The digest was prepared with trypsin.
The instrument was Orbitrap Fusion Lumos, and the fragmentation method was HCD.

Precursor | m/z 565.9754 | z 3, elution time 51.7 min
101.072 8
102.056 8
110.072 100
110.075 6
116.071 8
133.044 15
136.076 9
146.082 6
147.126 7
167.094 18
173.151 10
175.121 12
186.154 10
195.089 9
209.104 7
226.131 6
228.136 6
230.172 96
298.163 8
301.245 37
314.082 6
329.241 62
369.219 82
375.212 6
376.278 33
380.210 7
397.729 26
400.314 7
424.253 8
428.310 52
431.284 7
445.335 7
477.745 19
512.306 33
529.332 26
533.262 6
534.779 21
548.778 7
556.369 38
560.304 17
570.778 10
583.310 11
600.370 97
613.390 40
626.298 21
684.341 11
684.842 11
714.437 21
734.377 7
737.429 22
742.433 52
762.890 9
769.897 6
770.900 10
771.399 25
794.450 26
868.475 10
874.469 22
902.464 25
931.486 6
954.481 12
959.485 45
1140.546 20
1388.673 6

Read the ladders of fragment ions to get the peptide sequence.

The 3+ precursor ion, m/z 565.9754, has neutral mass 1694.904 Da.

y fragments, read from the C-terminus, starting with one water and one proton (19.018):
y1 376.278: +357.260 = K(+229.16)
y2 529.332: +153.054 = H(+15.99)
y3 600.370: +71.038 = A
y4 737.429: +137.059 = H
y5 794.450: +57.021 = G
y6 954.481: +160.031 = C(+57.02)
y? 1140.546: +186.065 = possibly W, or A + D, or E + G
Intact peptide (MH+) less the final y ion: 555.37 = residues not identified by this step

For the b series, read from the N-terminus and start from a proton (1.007):
b1 329.241: +328.234 = V with the terminal +229.16
b2 428.310: +99.069 = V
b3 556.369: +128.059 = Q
b4 613.390: +57.021 = G
b5 742.433: +129.043 = E
b6 902.464: +160.031 = C(+57.02)
b7 959.485: +57.021 = G

The matched peptide is [TMT6plex]-VVQGEC[Carbamidomethyl]GHAH[Oxidation]K[TMT6plex], calculated mass 1694.893 Da.

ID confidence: 90%
Annotated peaks: y1 = 376.278; y2 = 529.332; y3 = 600.370; y4 = 737.429; y4(2+) = 369.219; y5 = 794.450; y5(2+) = 397.729; y6 = 954.481; y6(2+) = 477.745; y8 = 1140.546; y8(2+) = 570.778; y10(2+) = 684.341; b1 = 329.241; b2 = 428.310; b3 = 556.369; b4 = 613.390; b5 = 742.433; b6 = 902.464; b7 = 959.485; b8(2+) = 548.778; y2-NH3 = 512.306; y7-H2O(2+) = 533.262; y9-NH3(2+) = 626.298; a1 = 301.245; a2 = 400.314; a5 = 714.437; a6 = 874.469; a7 = 931.486; precursor-NH3(3+) = 560.304; internal-GH-CO = 167.094; internal-GH = 195.089; internal-HA = 209.104; internal-VQ = 228.136; Q immonium = 101.072; E immonium = 102.056; H immonium = 110.072; C(cam) immonium = 133.044; cleaved tag = 230.172; y10(2+) isotope = 684.842